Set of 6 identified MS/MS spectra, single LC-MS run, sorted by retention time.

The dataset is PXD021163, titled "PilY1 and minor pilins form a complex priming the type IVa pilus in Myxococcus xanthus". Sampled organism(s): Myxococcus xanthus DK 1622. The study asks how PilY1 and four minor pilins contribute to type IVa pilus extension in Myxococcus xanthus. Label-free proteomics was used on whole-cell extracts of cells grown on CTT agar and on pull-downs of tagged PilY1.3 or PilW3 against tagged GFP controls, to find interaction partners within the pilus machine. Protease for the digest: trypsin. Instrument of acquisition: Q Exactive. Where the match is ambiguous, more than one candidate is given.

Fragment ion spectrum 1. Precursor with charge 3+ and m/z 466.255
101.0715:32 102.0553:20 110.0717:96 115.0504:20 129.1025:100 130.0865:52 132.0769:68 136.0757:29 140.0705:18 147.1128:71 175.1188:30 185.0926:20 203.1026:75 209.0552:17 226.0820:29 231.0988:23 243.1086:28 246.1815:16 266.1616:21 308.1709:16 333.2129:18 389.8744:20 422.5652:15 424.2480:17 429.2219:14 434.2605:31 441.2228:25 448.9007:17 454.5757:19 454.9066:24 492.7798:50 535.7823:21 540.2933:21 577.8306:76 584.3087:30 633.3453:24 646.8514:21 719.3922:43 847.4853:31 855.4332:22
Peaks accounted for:
m/z 101.07: Q immonium
m/z 102.06: E immonium
m/z 110.07: H immonium
m/z 129.10: y1-H2O
m/z 130.09: y1-NH3
m/z 147.11: y1
m/z 226.08: b2-NH3
m/z 243.11: b2
m/z 246.18: y2
m/z 266.16: int HK
m/z 308.17: int GIH
m/z 333.21: y3
m/z 424.25: y8++
m/z 434.26: y4
m/z 492.78: y9++
m/z 577.83: y11++
m/z 633.35: y12-NH3++
m/z 719.39: y7
m/z 847.49: y8
Sequence: NQGIHKGEVTSVK, 0.99
Cleavages seen: 8 of 12
Source protein: Lipoprotein (MXAN_1243, Q1DCX1)
Residues: 77-89
Protein's organism: Myxococcus xanthus
Precursor neutral mass: 1395.743 Da

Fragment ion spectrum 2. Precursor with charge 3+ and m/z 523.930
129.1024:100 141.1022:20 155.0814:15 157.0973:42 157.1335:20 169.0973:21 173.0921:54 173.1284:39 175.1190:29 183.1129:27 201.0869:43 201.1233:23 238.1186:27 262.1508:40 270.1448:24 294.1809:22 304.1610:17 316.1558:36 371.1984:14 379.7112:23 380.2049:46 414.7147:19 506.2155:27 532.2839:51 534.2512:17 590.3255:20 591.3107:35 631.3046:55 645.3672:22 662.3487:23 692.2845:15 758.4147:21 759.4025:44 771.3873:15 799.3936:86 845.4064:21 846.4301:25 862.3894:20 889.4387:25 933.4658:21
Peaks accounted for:
m/z 173.09: a2
m/z 175.12: y1
m/z 201.09: b2
m/z 270.14: int APT
m/z 304.16: y2
m/z 316.16: y5++
m/z 534.25: y4
m/z 631.30: y5
m/z 771.39: b7
m/z 799.39: y7
Sequence: AEIDDKVPAPTEER, 0.90
Cleavages seen: 6 of 13
Source protein: Lipoprotein (MXAN_4966, Q1D2K1)
Residues: 110-123
Protein's organism: Myxococcus xanthus
Precursor neutral mass: 1568.768 Da

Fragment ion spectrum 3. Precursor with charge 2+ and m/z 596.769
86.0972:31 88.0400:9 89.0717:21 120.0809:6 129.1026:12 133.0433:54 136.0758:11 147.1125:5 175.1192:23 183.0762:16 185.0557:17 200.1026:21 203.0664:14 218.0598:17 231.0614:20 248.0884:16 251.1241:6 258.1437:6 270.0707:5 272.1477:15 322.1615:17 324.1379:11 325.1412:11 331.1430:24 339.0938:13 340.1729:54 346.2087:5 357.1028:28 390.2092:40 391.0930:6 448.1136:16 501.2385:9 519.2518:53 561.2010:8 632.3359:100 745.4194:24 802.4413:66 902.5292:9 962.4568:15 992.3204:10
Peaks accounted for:
m/z 86.10: L/I immonium
m/z 88.04: a1
m/z 133.04: C(cam) immonium
m/z 175.12: y1
m/z 203.07: a2
m/z 218.06: int C[Carbamidomethyl]G
m/z 231.06: b2
m/z 331.14: int C[Carbamidomethyl]GL
m/z 390.21: y3
m/z 391.09: b3
m/z 448.11: b4
m/z 501.24: y4-H2O
m/z 519.25: y4
m/z 561.20: b5
m/z 632.34: y5
m/z 745.42: y6
m/z 802.44: y7
Sequence: DDC[Carbamidomethyl]GLLETNR, 0.99
Cleavages seen: 7 of 9
Source protein: Uncharacterized protein (MXAN_2569, Q1D985)
Residues: 75-84
Protein's organism: Myxococcus xanthus
Precursor neutral mass: 1191.523 Da

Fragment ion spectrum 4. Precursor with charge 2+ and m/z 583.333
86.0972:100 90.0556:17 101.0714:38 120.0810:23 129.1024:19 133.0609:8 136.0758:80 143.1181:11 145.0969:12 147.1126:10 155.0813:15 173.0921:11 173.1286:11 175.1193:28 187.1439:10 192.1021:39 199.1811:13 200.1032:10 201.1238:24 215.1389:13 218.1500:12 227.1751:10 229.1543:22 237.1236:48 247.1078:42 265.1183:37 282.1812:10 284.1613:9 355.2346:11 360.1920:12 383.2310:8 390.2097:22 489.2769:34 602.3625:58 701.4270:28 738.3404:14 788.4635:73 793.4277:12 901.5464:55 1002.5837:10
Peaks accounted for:
m/z 86.10: L/I immonium
m/z 136.08: Y immonium
m/z 173.13: int LS-CO
m/z 175.12: y1
m/z 187.14: int TL-CO
m/z 201.12: int LS
m/z 215.14: int TL
m/z 237.12: a2
m/z 247.11: b2-H2O
m/z 265.12: b2
m/z 360.19: b3-H2O
m/z 390.21: y3
m/z 489.28: y4
m/z 602.36: y5
m/z 701.43: y6
m/z 788.46: y7
m/z 901.55: y8
Sequence: YTLSVLVTNR, 0.99
Cleavages seen: 7 of 9
Source protein: Kinesin (MXAN_3009, Q1D805)
Residues: 426-435
Protein's organism: Myxococcus xanthus
Precursor neutral mass: 1164.651 Da

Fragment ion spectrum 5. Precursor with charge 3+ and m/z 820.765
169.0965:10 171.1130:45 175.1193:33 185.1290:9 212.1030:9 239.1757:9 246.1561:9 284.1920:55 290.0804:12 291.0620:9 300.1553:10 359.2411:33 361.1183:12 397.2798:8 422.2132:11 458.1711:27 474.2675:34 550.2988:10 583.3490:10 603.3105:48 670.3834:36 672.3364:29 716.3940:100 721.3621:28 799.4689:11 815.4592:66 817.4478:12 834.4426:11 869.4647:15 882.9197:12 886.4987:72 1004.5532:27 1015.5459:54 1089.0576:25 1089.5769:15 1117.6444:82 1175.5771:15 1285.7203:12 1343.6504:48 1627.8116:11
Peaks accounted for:
m/z 169.10: int PA
m/z 171.11: b2
m/z 175.12: y1
m/z 185.13: int AI
m/z 246.16: y2
m/z 290.08: int C[Carbamidomethyl]E
m/z 300.16: int LAD
m/z 359.24: y3
m/z 361.12: int AC[Carbamidomethyl]E
m/z 397.28: b4
m/z 422.21: int IHGN
m/z 458.17: int PAC[Carbamidomethyl]E
m/z 474.27: y4
m/z 583.35: b6
m/z 603.31: y5
m/z 672.34: y12++
m/z 716.39: y6
m/z 815.46: y7
m/z 869.46: y8-NH3
m/z 886.50: y8
m/z 1004.55: b10
m/z 1015.55: y9
m/z 1089.06: y20++
m/z 1117.64: b11
m/z 1175.58: y10
m/z 1285.72: b13
m/z 1343.65: y12
m/z 1627.81: y15
Sequence: VAILADIHGNLPAC[Carbamidomethyl]EAVLEDIAR, 0.99
Cleavages seen: 17 of 22
Source protein: Ser/Thr protein phosphatase family protein (MXAN_4779, Q1D332)
Residues: 5-27
Protein's organism: Myxococcus xanthus
Precursor neutral mass: 2459.273 Da

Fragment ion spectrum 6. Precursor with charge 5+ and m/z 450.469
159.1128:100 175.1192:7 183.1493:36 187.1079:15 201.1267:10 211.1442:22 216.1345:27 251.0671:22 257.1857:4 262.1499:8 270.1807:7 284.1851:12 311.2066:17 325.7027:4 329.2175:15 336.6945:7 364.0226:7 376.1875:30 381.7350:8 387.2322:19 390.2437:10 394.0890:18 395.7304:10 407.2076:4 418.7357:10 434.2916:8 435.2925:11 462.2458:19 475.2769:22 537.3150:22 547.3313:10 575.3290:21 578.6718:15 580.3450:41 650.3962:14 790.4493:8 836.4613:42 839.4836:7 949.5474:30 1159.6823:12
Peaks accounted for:
m/z 159.11: a2
m/z 175.12: y1
m/z 183.15: int LP-CO
m/z 187.11: b2
m/z 211.14: int LP
m/z 216.13: int SK
m/z 262.15: y2
m/z 311.21: int SKL-H2O
m/z 325.70: y5++
m/z 329.22: int SKL
m/z 387.23: y10+++
m/z 390.24: y3
m/z 418.74: y7++
m/z 462.25: int PGLGH
m/z 475.28: y8++
m/z 537.32: y4
m/z 575.33: int PGLGHI
m/z 578.67: y16+++
m/z 580.35: y10++
m/z 650.40: y5
m/z 836.46: y7
m/z 949.55: y8
m/z 1159.68: y10
Sequence: SVSKLPGLGHIPIIGELFKSR, 0.99
Cleavages seen: 10 of 20
Source protein: Protein transporter, outer bacterial membrane secretin (Secretin) family (MXAN_3106, Q1D7R4)
Residues: 413-433
Protein's organism: Myxococcus xanthus
Precursor neutral mass: 2247.309 Da